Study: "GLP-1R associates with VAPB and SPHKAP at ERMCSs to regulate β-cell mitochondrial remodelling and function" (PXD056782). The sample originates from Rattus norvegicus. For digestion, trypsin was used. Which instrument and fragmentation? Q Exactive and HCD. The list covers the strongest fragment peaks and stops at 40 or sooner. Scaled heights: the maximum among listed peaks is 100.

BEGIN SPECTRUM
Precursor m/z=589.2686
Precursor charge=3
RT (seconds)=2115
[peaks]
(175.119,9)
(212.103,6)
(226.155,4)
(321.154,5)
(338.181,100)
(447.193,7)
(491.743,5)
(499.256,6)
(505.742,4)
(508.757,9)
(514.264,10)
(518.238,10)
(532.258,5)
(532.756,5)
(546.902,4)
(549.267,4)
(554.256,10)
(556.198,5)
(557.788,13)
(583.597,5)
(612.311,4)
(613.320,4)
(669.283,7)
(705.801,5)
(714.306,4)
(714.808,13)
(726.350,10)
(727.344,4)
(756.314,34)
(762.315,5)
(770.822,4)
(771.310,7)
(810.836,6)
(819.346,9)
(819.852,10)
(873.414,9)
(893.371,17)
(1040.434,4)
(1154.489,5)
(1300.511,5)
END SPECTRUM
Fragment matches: 175.119 = y1 +R | 338.181 = y2 +Y | 554.256 = y4 +TD | 669.283 = y5 +D | 756.314 = y6 +S | 893.371 = y7 +H | 447.193 = y7^2 | 1040.434 = y8 +F | 1154.489 = y9 +N | 770.822 = y13^2 | 819.346 = y14^2 +P | 226.155 = b2 +KP | 612.311 = b6 | 726.350 = b7 +N | 873.414 = b8 +F | 505.742 = b9^2 +H | 714.808 = b13^2 | 321.154 = y2-17 | 762.315 = y13-17^2 | 810.836 = y14-17^2 | 705.801 = b13-18^2 | 583.597 = prec-17^3 | 212.103 = internal-PN | 819.852 = y14^2 isotope
Suggested sequence: KPNSGQNFHSDTDYR
Probability: 99%
Theoretical neutral mass: 1764.7816 Da
Neutral mass: 1764.784 Da
Stretches of unproven order: N3-Q6, T12-D13